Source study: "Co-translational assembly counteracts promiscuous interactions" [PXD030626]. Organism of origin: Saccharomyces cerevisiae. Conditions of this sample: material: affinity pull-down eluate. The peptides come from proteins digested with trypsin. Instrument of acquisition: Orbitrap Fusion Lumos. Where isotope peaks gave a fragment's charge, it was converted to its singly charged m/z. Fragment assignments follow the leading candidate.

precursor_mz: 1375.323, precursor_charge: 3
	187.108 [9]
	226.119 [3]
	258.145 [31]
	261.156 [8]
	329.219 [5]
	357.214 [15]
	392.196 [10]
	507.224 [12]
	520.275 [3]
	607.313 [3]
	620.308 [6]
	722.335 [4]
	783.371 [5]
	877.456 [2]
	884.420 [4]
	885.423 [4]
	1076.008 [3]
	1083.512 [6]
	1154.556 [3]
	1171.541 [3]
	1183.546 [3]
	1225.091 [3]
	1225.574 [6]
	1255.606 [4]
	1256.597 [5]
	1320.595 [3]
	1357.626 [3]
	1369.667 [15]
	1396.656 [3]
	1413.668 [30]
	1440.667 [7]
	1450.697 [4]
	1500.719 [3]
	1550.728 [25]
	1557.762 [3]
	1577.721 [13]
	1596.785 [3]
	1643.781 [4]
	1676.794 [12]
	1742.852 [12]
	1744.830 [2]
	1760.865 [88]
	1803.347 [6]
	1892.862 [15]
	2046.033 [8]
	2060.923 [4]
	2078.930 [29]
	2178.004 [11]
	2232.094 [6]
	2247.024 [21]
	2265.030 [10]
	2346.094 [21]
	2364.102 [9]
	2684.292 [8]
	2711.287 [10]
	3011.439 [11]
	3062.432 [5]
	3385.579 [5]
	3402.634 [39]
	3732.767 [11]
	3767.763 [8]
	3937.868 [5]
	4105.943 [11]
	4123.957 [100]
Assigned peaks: y2 (261.156) | y3 (392.196) | y4 (507.224) | y5 (620.308) | y6 (783.371) | y7 (884.420) | y9 (1083.512) | y10 (1154.556) | y11 (1255.606) | y13 (1413.668) | y14 (1550.728) | y16 (1760.865) | y19 (2046.033) | y21 (2232.094) | y25 (2684.292) | y28 (3062.432) | y31 (3402.634) | y34 (3767.763) | y36 (3937.868) | b2 (187.108) | b3 (258.145) | b4 (357.214) | b5 (520.275) | b6 (607.313) | b7 (722.335) | b11 (1225.574) | b13 (1440.667) | b14 (1577.721) | b15 (1676.794) | b17 (1892.862) | b19 (2078.930) | b20 (2178.004) | b21 (2265.030) | b22 (2364.102) | b25 (2711.287) | b35 (3732.767) | y16-H2O (1742.852) | y31-NH3 (3385.579) | b19-H2O (2060.923) | b21-H2O (2247.024) | b22-H2O (2346.094) | a4 (329.219) | precursor (4123.957) | y7 13C (885.423)
Proposed peptides:
#1 SVAVYSDPDKYSQHVTDADVSVPLHGTTAAQTYLDMNK 99%
Modified residues: none | Molecular formula: C179H275N47O63S | Calculated monoisotopic mass: 4122.9481 Da | Bonds covered: 27 of 37 | Source protein: Urea amidolyase (DUR1,2, P32528) | Neutral mass: 4122.947 Da